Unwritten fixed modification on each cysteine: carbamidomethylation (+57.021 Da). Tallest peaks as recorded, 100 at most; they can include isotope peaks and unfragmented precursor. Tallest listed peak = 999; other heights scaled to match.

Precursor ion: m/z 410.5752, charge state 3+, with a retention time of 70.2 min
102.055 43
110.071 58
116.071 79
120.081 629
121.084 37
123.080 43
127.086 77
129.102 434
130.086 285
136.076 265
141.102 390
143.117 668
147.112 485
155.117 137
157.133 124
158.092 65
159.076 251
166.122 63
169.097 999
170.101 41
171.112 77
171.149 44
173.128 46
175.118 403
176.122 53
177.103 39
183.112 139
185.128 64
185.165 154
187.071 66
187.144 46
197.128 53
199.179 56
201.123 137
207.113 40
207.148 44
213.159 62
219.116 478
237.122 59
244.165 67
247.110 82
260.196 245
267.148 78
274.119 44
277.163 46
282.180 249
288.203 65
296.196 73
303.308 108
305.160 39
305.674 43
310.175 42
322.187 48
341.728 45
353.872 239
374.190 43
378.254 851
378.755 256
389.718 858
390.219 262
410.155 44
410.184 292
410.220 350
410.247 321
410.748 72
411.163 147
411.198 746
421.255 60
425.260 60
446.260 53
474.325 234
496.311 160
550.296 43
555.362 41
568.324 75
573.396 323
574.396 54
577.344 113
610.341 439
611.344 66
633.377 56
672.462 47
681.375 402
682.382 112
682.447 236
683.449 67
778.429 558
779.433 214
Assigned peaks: 110.071 is immonium H, 143.117 is a2, 158.092 is y1-NH3, 171.112 is b2, 175.118 is y1, 176.122 is y1 M+1, 277.163 is y5^2, 282.180 is int(IPA), 288.203 is y2, 305.674 is y6^2, 322.187 is int(AHI), 353.872 is y11^3, 389.718 is y8^2, 390.219 is y8^2 M+1, 425.260 is y3, 446.260 is y9^2, 610.341 is y6, 611.344 is y6 M+1, 681.375 is y7, 682.382 is y7 M+1, 778.429 is y8, 779.433 is y8 M+1
Leading candidate: GIPALPAGGAHIR (99%)
Mods: none; Calculated mass: 1228.7040 Da; Explained intensity: 31%; Bonds covered: 9 of 12; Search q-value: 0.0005; Measured neutral mass: 1228.704 Da; Order not fixed by the main ion series: G1-I2, P3-A4, G9-A10

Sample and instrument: Proteolysis was carried out with trypsin. The data come from Q Exactive HF.